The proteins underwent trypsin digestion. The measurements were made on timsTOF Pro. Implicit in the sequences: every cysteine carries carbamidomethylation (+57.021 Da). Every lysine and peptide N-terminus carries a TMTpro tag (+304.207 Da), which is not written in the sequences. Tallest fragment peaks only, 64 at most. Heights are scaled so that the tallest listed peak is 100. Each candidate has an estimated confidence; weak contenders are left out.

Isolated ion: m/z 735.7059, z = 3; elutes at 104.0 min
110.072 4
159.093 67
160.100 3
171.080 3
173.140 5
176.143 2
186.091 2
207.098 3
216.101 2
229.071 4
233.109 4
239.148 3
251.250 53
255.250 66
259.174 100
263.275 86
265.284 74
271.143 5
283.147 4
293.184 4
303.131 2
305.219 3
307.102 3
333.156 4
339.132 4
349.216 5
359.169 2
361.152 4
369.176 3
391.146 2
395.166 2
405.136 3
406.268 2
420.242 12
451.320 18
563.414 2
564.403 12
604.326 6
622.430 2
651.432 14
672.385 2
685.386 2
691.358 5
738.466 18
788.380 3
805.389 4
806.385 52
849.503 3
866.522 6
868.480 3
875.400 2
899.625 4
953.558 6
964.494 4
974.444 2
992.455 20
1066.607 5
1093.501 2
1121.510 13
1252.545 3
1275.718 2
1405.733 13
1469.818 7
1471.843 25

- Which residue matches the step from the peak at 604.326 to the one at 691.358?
  Delta = 87.032; match: serine (S) (residue mass 87.032).

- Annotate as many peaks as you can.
  * 451.320 = y1 +K
* 564.403 = y2 +I
* 651.432 = y3 +S
* 738.466 = y4 +S
* 866.522 = y5 +Q
* 953.558 = y6 +S
* 420.242 = b1 +D
* 604.326 = b3 +PS
* 691.358 = b4 +S
* 806.385 = b5 +D
* 992.455 = b6 +W
* 1121.510 = b7 +E
* 1252.545 = b8 +M
* 849.503 = y5-NH3
* 788.380 = b5-H2O
* 974.444 = b6-H2O
* 303.131 = SQS internal
* 159.093 = immonium W

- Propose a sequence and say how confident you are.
  DPSSDWEMSQSSIK
Chance of being right: 99%

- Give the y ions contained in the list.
  y1, y2, y3, y4, y5 and y6.

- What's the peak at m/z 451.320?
  m/z 451.320 = y1; the last residue (K), charge 1+.